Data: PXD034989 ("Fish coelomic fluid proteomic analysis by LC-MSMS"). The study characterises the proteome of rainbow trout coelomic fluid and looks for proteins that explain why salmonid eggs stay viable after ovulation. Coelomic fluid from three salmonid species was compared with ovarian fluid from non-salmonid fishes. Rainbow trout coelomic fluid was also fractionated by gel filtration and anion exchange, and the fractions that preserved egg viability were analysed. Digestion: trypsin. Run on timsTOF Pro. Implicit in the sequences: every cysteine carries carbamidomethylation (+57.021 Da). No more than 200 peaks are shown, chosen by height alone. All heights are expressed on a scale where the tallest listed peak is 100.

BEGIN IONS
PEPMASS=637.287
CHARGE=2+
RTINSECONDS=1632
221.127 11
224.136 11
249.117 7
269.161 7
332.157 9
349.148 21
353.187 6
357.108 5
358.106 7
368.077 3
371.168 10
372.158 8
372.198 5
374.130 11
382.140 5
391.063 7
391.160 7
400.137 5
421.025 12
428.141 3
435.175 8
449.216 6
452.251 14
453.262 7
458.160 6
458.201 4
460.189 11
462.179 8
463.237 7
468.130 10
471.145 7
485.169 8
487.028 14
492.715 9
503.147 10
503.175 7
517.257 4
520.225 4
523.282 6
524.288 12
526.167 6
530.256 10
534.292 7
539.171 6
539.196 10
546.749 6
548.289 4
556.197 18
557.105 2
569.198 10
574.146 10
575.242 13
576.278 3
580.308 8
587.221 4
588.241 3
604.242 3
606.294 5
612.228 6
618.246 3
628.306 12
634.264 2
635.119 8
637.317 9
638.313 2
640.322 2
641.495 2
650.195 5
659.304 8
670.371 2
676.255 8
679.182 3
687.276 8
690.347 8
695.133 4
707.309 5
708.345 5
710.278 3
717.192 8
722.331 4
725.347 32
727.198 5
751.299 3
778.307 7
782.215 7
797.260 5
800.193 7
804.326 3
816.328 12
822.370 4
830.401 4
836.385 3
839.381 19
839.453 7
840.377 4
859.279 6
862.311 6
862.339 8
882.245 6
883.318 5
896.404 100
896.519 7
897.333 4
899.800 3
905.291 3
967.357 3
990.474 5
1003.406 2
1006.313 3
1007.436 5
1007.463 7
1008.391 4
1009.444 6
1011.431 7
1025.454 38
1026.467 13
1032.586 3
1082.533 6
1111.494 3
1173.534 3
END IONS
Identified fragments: 896.404 y9, 1025.454 y10, 725.347 y7, 839.381 y8, 452.251 y4, 374.130 GNSD internal, 221.127 a2, 391.160 DAFG internal, 523.282 y5, 1007.436 y10-H2O, 1008.391 b10-H2O, 822.370 y8-NH3, 840.377 y8 isotope, 618.246 b6-H2O, 751.299 b7, 804.326 b8-H2O
Best hit: TFEGNSDAFGTK (confident, 99%)
Bonds covered: 6 of 11; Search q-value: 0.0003; Measured neutral mass: 1272.559 Da